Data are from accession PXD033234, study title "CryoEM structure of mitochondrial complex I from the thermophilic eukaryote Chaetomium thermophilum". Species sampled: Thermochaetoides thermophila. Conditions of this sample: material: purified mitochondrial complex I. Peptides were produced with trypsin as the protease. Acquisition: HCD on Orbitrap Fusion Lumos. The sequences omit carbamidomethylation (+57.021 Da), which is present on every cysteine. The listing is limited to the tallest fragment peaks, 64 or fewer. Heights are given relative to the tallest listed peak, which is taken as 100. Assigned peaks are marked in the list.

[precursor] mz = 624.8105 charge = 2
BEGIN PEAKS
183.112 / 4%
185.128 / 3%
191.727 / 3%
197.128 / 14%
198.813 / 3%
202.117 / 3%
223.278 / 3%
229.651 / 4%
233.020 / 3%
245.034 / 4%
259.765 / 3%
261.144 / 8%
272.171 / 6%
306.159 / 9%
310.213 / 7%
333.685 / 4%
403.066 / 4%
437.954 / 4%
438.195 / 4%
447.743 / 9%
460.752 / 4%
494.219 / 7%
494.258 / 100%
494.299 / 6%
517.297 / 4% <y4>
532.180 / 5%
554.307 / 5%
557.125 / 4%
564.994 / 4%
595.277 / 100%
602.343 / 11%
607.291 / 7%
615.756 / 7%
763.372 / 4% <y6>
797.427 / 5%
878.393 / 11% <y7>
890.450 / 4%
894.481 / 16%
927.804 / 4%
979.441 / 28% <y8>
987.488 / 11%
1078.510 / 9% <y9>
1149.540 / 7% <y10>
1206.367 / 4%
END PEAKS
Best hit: VAVTDMDQIEK - probable, 90%
Formula: C52H89N13O20S
Error: -0.2 ppm
Intensity explained: 13%
Bond coverage: 6 of 10
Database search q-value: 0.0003